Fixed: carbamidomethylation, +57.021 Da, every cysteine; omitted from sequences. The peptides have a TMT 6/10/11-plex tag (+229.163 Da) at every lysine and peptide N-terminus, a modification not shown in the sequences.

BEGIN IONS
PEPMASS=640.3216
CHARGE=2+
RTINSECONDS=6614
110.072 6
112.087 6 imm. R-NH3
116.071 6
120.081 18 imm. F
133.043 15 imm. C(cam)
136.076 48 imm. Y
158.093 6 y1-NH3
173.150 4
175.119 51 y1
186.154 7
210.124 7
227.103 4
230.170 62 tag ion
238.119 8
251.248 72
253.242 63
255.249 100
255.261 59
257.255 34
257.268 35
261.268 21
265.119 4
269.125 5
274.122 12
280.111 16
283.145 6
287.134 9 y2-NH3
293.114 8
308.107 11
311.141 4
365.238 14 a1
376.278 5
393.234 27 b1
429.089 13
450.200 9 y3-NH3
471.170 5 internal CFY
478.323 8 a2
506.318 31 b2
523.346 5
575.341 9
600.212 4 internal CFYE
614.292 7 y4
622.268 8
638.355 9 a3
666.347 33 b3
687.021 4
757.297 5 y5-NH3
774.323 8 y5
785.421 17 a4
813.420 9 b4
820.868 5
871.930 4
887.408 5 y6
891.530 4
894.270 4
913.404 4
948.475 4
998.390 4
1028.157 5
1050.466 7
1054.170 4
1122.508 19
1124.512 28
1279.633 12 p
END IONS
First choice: YICFYER (confidence 98%)
Modifications: only the fixed ones | Formula: C57[13C]4H87N12[15N]O15S | Monoisotopic mass: 1278.6270 Da | Share of listed intensity explained: 40% | Backbone bonds with an ion: 5 of 6 | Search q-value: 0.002 | Protein: Vacuolar protein sorting-associated protein 35 (A0A3Q2EAN4) | Residues: 700-706 | Taxon: Cyprinodon variegatus | Order taken from the database: Y5-E6

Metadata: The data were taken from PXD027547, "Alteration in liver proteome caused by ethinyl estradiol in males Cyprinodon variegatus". The sample material stems from Cyprinodon variegatus. Recorded for this sample: run type: fraction series; material: liver; sex: male; TMT mix: 5 ethinyl estradiol 100 ng/L pools and 5 solvent control (DMSO) pools; time: 7 days exposure. The digesting enzyme was trypsin. The instrument used was LTQ Orbitrap Elite.